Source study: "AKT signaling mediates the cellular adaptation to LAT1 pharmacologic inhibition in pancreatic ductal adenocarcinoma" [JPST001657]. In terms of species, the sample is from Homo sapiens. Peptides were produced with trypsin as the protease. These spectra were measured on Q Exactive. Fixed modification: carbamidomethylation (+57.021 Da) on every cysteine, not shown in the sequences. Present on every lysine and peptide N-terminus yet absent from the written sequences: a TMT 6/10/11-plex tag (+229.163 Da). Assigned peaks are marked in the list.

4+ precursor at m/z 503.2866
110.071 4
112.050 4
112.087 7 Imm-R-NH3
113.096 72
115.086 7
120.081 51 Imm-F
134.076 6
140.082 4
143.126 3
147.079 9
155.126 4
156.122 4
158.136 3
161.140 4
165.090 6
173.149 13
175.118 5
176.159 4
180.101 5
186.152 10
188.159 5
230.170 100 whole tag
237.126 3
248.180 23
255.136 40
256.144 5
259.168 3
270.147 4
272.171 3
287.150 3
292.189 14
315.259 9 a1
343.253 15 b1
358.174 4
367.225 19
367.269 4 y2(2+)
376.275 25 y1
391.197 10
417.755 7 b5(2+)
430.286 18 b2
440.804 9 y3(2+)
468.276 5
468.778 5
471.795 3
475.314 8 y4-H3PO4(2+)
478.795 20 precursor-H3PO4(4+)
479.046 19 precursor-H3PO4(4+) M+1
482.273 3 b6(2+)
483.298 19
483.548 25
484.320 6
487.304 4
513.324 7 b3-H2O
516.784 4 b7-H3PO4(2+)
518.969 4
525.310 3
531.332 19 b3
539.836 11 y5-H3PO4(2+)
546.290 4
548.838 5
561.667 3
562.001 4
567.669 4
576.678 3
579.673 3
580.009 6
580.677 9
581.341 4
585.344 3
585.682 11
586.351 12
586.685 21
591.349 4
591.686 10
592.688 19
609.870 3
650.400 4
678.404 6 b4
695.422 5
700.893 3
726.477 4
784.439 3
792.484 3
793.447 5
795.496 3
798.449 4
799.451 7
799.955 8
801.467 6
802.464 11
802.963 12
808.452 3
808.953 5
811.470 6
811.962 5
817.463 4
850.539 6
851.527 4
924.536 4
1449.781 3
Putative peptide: LSTFRES[+79.9663]FKK (very likely)
Modifications: phosphorylation on S7; Elemental formula: C81[13C]12H152N18[15N]3O25P; Monoisotopic mass: 2009.1319 Da; Error: -7.3 ppm; Backbone bonds with an ion: 9 of 9; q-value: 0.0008; Protein: Nuclear autoantigen Sp-100 (SP100, P23497); Protein's organism: Homo sapiens